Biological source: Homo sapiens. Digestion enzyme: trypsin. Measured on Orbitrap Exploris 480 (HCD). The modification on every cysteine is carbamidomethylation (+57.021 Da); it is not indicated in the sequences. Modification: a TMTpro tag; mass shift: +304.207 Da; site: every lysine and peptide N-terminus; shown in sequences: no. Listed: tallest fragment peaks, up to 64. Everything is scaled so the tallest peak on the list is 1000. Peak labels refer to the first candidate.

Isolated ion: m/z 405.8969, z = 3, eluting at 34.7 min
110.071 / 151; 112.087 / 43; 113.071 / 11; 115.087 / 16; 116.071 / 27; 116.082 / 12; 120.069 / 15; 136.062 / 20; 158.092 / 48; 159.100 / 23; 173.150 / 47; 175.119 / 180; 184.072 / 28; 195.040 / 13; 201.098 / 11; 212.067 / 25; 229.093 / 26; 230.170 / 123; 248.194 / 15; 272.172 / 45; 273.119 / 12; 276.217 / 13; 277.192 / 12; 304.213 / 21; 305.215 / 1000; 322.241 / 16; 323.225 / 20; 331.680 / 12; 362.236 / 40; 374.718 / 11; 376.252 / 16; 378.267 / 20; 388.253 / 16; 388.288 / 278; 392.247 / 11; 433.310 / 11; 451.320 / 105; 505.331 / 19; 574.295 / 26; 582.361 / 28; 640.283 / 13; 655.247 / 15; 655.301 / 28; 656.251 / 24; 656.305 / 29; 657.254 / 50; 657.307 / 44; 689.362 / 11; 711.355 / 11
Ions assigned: 175.119 y1, 574.295 y5, 711.355 y6, 505.331 b2, 158.092 y1-NH3, 378.267 a1, 110.071 immonium H, 112.087 immonium R-NH3, 305.215 whole tag
Sequence: TVHAQAER
Assignment confidence: moderate
Alternatives: none
Neutral mass: 1214.669 Da